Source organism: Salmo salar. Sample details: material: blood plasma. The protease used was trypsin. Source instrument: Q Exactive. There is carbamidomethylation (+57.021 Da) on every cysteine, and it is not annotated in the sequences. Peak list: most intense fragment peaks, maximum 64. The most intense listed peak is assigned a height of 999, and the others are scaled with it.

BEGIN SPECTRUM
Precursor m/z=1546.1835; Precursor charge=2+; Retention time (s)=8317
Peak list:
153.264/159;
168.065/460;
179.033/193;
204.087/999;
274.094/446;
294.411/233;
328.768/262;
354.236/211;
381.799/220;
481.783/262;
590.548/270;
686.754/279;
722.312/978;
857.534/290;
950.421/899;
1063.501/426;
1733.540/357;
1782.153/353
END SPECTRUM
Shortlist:
1. ITSGYMMMTGMYYNAELAIVETECNAK - 60%
Matched peaks:
m/z 722.312: y6
m/z 950.421: y8
m/z 1063.501: y9